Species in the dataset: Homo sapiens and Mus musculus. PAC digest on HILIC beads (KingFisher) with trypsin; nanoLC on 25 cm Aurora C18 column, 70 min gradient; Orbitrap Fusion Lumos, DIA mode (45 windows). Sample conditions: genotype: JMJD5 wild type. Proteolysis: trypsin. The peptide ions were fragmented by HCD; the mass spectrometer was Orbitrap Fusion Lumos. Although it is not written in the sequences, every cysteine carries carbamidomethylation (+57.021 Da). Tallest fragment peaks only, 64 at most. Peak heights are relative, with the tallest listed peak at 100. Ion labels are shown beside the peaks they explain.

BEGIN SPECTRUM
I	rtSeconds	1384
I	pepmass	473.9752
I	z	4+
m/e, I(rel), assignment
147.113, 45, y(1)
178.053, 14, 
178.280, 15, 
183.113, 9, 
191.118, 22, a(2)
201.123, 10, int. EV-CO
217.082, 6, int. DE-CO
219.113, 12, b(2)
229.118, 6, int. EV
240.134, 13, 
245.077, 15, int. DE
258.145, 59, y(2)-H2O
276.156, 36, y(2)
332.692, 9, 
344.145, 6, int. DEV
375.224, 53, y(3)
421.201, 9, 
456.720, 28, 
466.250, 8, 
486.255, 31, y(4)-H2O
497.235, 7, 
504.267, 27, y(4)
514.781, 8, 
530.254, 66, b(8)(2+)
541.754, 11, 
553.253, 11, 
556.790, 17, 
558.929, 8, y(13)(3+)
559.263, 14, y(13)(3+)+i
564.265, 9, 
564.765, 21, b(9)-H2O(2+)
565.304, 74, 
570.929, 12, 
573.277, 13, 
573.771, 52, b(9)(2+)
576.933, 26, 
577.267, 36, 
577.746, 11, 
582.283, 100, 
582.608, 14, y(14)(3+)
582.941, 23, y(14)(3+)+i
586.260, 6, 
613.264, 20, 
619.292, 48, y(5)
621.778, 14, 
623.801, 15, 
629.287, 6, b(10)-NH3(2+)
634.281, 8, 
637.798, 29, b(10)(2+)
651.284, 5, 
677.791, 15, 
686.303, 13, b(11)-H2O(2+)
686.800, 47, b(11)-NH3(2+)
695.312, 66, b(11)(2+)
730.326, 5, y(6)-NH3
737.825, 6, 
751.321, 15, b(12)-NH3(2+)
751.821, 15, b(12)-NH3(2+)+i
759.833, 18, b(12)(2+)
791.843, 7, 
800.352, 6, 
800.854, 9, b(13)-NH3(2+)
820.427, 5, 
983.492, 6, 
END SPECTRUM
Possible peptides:
* FAYRYRSDSQDEVEK 99%
Modifications: none
Chemical formula: C82H121N23O29
Calculated monoisotopic mass: 1891.8701 Da
Intensity explained: 59%
Cleavages seen: 9 of 14
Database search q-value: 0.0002
Neutral mass: 1891.872 Da